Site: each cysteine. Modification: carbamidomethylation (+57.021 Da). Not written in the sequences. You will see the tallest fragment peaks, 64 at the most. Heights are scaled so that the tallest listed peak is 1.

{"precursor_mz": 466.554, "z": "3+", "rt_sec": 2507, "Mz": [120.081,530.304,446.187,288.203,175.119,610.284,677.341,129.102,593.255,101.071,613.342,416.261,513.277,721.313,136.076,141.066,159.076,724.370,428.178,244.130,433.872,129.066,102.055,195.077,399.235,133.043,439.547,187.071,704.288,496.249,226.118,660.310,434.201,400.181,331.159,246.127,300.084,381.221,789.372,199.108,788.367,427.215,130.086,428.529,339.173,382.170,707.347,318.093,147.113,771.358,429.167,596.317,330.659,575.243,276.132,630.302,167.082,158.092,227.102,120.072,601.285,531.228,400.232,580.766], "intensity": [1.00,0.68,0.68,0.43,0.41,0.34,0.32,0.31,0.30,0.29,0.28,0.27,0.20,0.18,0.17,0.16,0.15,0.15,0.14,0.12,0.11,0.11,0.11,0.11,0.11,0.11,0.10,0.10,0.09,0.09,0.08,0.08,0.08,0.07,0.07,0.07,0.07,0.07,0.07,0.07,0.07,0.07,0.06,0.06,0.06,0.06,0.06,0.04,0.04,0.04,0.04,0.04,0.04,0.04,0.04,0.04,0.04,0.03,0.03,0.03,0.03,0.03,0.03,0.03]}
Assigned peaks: {"175.12": "y1", "288.20": "y2", "416.26": "y3", "530.30": "y4", "677.34": "y5", "339.17": "y5(2+)", "244.13": "b2", "331.16": "b3", "446.19": "b4", "593.26": "b5", "721.31": "b6", "158.09": "y1-17", "399.24": "y3-17", "513.28": "y4-17", "613.34": "y5-64", "660.31": "y5-17", "330.66": "y5-17(2+)", "788.37": "y6-17", "226.12": "b2-18", "227.10": "b2-17", "428.18": "b4-18", "575.24": "b5-18", "704.29": "b6-17", "276.13": "internal FQ", "300.08": "internal DSD-18", "318.09": "internal DSD", "101.07": "imm. Q", "120.08": "imm. F", "789.37": "y6-17 iso1"}
Call: KDSDFQM[+15.9949]NQLR, almost certain
Mods: oxidation on M7
Formula: C57H92N18O21S
Monoisotopic mass: 1396.6405 Da
Intensity explained: 66%
Backbone bonds with an ion: 9 of 10
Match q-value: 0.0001
Order taken from the database: K1-D2

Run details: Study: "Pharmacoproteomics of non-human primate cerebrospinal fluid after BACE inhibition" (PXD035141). Taxon: Macaca mulatta. Sample details: material: cerebrospinal fluid. Digestion protease: trypsin. Run on Q Exactive, fragmented with HCD.